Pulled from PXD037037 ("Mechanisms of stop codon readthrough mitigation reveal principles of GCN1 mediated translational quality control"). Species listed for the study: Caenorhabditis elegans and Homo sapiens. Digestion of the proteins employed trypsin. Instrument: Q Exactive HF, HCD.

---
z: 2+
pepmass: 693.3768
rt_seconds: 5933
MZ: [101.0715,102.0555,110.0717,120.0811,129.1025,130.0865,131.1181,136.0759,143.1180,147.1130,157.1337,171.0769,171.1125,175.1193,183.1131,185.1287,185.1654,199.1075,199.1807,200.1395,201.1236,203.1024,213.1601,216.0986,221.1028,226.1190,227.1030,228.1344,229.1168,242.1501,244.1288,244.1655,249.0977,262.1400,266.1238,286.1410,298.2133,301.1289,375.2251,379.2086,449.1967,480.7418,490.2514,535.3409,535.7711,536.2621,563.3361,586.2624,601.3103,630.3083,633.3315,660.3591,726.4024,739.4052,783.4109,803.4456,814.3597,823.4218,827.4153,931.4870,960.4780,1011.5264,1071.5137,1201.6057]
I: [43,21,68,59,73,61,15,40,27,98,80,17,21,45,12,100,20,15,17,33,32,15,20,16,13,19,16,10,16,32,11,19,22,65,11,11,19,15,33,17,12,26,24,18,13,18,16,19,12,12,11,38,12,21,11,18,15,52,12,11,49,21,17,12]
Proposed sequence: ALLQHYGIDLDK, probability 0.99
Molecular formula: C63H100N16O19 | Calculated mass: 1384.7351 Da | Bond coverage: 10 of 11 | Precursor neutral mass: 1384.739 Da | Order taken from the database: A1-L2
Fragment matches: [(185.1287, "b2"), (147.1130, "y1"), (157.1337, "a2"), (129.1025, "y1-18"), (110.0717, "immonium H"), (262.1400, "y2"), (130.0865, "y1-17"), (823.4218, "y7"), (960.4780, "y8"), (101.0715, "immonium Q"), (136.0759, "immonium Y"), (660.3591, "y6"), (375.2251, "y3"), (201.1236, "int ID-28"), (242.1501, "int LQ"), (143.1180, "int GI-28"), (480.7418, "y8^2"), (490.2514, "y4"), (1011.5264, "b9"), (171.1125, "int GI"), (298.2133, "b3"), (536.2621, "y9-17^2"), (1071.5137, "y9-17"), (379.2086, "int LQH"), (229.1168, "int ID"), (563.3361, "b5"), (301.1289, "int HY"), (535.7711, "y9-18^2"), (726.4024, "b6"), (601.3103, "y10^2"), (286.1410, "int GID"), (266.1238, "int QH"), (783.4109, "b7"), (244.1288, "y2-18")]